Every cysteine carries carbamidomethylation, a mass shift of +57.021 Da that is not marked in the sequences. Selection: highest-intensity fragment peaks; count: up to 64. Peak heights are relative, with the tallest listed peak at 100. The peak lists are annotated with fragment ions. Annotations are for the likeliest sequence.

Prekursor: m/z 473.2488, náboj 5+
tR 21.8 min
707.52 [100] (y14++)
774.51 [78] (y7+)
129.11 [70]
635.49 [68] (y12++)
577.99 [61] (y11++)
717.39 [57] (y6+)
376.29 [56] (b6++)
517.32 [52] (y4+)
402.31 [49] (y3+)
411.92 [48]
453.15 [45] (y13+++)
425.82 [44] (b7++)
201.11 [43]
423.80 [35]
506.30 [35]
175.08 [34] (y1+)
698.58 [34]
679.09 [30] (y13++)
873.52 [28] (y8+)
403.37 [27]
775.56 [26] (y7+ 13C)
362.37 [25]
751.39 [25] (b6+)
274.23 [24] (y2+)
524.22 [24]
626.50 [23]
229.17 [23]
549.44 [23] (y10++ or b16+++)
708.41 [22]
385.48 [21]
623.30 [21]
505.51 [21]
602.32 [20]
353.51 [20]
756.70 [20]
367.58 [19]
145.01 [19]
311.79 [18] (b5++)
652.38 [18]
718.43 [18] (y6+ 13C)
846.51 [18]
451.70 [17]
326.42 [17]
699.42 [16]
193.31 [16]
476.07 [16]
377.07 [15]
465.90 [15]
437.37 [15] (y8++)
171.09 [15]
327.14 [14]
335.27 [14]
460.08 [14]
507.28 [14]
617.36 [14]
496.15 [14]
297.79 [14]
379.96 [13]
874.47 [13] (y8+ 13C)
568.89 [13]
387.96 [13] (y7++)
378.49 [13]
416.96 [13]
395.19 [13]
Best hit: VKEHQEVVGSDGSHVGTVDKVR
How sure: almost certain, 99%
Theoretical neutral mass: 2361.2037 Da | Mass error: +1.7 ppm | Share of listed intensity explained: 49% | Backbone bonds with an ion: 14 of 21 | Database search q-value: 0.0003 | Precursor neutral mass: 2361.208 Da

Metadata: The study covers Rhizobium sp. Leaf68 and Sphingomonas sp. Leaf257. Two leaf commensal bacteria, Sphingomonas Leaf257 and Rhizobium Leaf68, were recovered from Arabidopsis phyllosphere after mono- or co-colonization and their proteomes compared. Growth on agar served as a reference to in planta conditions. The aim was to test whether co-occurrence shifts proteome allocation. For digestion, trypsin was used. Fragmentation by HCD; spectra measured on Orbitrap Fusion. Fragments were measured at unit resolution, so match them within 0.5 m/z.